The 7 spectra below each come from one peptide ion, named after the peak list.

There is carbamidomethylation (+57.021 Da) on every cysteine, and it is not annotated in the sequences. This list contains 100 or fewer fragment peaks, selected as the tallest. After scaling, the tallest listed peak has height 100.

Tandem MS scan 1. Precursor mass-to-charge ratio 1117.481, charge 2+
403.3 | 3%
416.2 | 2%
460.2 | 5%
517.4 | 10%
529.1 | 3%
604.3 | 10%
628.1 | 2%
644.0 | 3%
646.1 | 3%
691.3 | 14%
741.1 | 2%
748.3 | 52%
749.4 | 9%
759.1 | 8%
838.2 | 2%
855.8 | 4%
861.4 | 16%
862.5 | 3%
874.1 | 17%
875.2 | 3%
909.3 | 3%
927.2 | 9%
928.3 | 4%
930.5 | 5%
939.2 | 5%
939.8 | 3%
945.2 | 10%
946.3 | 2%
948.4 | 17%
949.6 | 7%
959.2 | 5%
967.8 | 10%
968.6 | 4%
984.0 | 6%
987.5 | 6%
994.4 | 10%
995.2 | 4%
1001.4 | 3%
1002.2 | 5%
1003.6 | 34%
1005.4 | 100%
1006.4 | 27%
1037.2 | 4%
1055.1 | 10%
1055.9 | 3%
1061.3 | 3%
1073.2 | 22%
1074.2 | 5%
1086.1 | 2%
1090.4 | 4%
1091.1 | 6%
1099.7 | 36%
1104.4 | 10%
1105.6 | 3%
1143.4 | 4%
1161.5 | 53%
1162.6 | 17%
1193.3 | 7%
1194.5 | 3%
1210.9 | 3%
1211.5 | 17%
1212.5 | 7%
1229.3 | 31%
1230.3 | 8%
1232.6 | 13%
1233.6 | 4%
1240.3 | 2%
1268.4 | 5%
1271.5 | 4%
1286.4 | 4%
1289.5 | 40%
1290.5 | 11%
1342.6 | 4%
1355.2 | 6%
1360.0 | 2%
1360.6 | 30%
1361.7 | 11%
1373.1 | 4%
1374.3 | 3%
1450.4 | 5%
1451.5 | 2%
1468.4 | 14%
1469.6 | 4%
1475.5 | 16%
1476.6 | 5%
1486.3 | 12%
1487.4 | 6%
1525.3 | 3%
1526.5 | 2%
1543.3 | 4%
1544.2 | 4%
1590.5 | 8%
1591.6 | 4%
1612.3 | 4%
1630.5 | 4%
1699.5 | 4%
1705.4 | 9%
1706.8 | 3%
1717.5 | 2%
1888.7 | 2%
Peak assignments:
403.3: y5
460.2: y6
517.4: y7
529.1: b6
604.3: y8
691.3: y9
741.1: b8-H2O
748.3: y10
749.4: y10 M+1
759.1: b8
861.4: y11
862.5: y11 M+1
874.1: b9
875.2: b9 M+1
927.2: b10-H2O
928.3: b10-H2O M+1
945.2: b10
946.3: b10 M+1
948.4: y12
949.6: y12 M+1
967.8: y24(2+)
987.5: y13-H2O
994.4: y25-H2O(2+)
1002.2: b11
1003.6: y25(2+)
1005.4: y13
1006.4: y13 M+1
1055.1: b12-H2O
1073.2: b12
1074.2: b12 M+1
1104.4: y14
1105.6: y14 M+1
1143.4: y15-H2O
1161.5: y15
1162.6: y15 M+1
1211.5: b14-H2O
1212.5: b14-H2O M+1
1229.3: b14
1230.3: b14 M+1
1232.6: y16
1233.6: y16 M+1
1268.4: b15-H2O
1271.5: y17-H2O
1286.4: b15
1289.5: y17
1290.5: y17 M+1
1342.6: y18-H2O
1360.6: y18
1361.7: y18 M+1
1468.4: b17-H2O
1469.6: b17-H2O M+1
1475.5: y19
1476.6: y19 M+1
1590.5: y20
1591.6: y20 M+1
1630.5: b19
1705.4: y21
1717.5: b20
1888.7: b23
Best hit: LDAGGDDDDAGAGVGSLGSSGGGGGGR (99%)

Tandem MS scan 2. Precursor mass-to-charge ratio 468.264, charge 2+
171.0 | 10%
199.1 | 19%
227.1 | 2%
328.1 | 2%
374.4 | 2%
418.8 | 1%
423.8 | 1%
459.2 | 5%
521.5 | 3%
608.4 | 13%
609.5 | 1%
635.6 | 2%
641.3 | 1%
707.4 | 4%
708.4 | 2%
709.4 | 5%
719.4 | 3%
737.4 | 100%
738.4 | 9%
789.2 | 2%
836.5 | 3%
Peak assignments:
171.0: a2
199.1: b2
374.4: y4
459.2: precursor-H2O(2+)
521.5: y5
608.4: y6
609.5: y6 M+1
719.4: y7-H2O
737.4: y7
738.4: y7 M+1
836.5: y8
Best hit: VVESFGGIK (99%)

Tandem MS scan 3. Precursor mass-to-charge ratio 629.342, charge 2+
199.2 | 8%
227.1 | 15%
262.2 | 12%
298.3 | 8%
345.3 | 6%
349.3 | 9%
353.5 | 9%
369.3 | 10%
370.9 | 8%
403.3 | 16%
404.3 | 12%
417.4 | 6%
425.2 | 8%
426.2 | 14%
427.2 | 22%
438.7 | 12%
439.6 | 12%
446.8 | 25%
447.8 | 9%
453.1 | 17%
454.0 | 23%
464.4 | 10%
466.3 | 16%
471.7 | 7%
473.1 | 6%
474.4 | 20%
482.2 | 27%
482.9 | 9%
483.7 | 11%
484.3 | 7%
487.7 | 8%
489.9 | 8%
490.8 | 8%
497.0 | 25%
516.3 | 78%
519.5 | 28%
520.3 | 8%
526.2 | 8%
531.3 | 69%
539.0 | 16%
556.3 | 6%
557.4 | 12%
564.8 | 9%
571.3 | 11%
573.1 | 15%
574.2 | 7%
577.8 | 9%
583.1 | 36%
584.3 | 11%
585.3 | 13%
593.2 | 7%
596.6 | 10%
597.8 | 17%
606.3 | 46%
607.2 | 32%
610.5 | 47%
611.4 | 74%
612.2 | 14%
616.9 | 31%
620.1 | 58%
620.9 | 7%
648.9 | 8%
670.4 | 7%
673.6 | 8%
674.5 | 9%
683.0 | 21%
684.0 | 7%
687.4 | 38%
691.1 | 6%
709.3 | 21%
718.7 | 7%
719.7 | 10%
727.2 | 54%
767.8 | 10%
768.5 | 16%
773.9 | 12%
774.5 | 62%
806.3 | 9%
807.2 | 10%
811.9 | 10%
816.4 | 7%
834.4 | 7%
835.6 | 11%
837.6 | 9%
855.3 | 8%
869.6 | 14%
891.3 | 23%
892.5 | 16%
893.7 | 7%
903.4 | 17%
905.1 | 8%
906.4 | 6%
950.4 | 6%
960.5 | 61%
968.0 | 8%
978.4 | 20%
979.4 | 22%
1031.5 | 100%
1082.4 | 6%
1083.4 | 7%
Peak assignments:
199.2: a2
227.1: b2
298.3: b3
403.3: y3
466.3: b5-H2O
474.4: y4
484.3: b5
516.3: y11(2+)
531.3: y5
571.3: b6
620.1: precursor-H2O(2+)
670.4: y7-NH3
687.4: y7
774.5: y8
903.4: y9
960.5: y10
1031.5: y11
Best hit: LLAGESGVGAIDR (99%)

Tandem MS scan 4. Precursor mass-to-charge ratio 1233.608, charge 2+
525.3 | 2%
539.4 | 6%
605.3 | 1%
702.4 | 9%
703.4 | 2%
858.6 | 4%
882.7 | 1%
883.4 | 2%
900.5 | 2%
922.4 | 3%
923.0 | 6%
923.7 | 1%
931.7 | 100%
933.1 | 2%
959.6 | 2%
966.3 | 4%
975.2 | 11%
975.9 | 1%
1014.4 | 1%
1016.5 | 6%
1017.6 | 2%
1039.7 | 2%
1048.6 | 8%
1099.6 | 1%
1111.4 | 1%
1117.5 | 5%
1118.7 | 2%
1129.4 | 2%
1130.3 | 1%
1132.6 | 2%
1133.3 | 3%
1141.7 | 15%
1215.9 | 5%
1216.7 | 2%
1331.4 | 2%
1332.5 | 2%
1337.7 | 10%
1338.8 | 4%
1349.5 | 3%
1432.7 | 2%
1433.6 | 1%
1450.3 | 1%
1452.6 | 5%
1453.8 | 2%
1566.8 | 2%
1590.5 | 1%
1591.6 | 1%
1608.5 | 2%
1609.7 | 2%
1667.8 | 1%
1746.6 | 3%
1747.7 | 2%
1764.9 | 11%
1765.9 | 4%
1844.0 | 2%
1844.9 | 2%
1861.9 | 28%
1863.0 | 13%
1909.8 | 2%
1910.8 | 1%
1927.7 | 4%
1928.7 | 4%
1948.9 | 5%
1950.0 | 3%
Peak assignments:
539.4: y5
605.3: b5
702.4: b6 or y6
858.6: y8
900.5: b8
922.4: y18-H2O(2+)
931.7: y18(2+)
975.2: y19(2+)
1016.5: y10
1017.6: y10 M+1
1048.6: y20(2+)
1099.6: y11-H2O
1117.5: y11
1118.7: y11 M+1
1141.7: y21(2+)
1332.5: b12-NH3
1337.7: y13
1338.8: y13 M+1
1349.5: b12
1432.7: b13-H2O
1452.6: y14
1453.8: y14 M+1
1566.8: y15
1764.9: y17
1765.9: y17 M+1
1861.9: y18
1863.0: y18 M+1
1909.8: b18-H2O
1948.9: y19
1950.0: y19 M+1
Best hit: ALWFSPPTNDGYTGTGVYGPLPR (99%)

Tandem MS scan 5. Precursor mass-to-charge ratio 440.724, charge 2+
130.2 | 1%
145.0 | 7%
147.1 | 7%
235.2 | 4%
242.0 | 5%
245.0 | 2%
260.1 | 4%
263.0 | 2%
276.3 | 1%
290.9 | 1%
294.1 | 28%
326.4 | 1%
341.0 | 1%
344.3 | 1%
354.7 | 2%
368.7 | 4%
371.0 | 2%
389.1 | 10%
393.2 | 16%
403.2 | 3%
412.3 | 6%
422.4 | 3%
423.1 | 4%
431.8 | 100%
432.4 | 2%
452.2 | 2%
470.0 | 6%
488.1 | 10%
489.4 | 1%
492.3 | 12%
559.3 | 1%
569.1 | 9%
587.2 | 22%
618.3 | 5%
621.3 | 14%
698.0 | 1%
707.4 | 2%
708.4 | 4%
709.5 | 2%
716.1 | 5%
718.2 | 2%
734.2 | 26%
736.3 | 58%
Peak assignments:
145.0: b2
147.1: y1
242.0: b3-H2O
260.1: b3
294.1: y2
368.7: y6(2+)
389.1: b4
393.2: y3
403.2: y7-H2O(2+)
412.3: y7(2+)
431.8: precursor-H2O(2+)
488.1: b5
492.3: y4
569.1: b6-H2O
587.2: b6
621.3: y5
734.2: b7
736.3: y6
Best hit: GSDEVVFK (99%)

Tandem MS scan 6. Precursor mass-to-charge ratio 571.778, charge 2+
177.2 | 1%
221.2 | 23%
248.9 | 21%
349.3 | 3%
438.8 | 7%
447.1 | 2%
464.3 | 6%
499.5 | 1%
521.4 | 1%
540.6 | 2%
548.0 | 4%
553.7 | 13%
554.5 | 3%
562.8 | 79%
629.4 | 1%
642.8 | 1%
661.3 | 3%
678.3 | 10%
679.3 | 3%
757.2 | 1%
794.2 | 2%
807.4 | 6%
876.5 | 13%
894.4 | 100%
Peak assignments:
221.2: a2
248.9: b2
349.3: y3
438.8: y8-H2O(2+)
464.3: y4
562.8: precursor-H2O(2+)
678.3: y6
794.2: b7
807.4: y7
876.5: y8-H2O
894.4: y8
Best hit: TFSETLDTTK (99%)

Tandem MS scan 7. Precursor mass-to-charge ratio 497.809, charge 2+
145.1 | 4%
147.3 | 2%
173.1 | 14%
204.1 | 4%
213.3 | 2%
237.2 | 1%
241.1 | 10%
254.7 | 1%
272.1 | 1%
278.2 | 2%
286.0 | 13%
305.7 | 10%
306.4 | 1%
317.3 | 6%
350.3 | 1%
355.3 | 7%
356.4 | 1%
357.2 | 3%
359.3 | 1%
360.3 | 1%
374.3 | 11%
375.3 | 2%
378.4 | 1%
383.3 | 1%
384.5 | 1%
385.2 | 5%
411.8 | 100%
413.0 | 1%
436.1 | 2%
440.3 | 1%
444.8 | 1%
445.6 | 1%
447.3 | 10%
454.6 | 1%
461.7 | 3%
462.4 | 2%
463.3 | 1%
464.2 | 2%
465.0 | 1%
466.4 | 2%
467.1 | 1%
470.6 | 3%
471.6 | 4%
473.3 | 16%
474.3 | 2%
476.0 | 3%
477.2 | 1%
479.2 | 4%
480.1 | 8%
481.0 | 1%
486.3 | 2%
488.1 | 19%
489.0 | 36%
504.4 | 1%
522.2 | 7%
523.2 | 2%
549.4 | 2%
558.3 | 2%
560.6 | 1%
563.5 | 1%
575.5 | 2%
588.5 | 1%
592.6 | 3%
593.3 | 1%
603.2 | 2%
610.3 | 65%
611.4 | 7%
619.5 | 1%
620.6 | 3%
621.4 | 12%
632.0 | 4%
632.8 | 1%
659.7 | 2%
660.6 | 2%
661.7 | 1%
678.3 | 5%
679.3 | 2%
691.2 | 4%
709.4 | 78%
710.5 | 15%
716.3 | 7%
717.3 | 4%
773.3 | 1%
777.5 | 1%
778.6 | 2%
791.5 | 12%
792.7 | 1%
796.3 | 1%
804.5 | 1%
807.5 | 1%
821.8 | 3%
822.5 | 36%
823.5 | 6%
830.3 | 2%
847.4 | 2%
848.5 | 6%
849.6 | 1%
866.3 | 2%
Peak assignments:
145.1: a2
173.1: b2
204.1: y2
286.0: b3
305.7: y6(2+)
317.3: y3
355.3: y7(2+)
374.3: y4
375.3: y4 M+1
385.2: b4
411.8: y8(2+)
447.3: y9(2+)
473.3: y5
474.3: y5 M+1
489.0: precursor-H2O(2+)
522.2: b5
523.2: b5 M+1
603.2: b6-H2O
610.3: y6
611.4: y6 M+1
621.4: b6
678.3: b7
679.3: b7 M+1
709.4: y7
710.5: y7 M+1
791.5: b8
792.7: b8 M+1
822.5: y8
823.5: y8 M+1
848.5: b9
849.6: b9 M+1
Best hit: TAIVHVGLGK (99%)

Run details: organism=Oryza sativa. The protease used was trypsin. The instrument in this experiment was LTQ Orbitrap. Expect fragment mass errors of up to 0.5 m/z.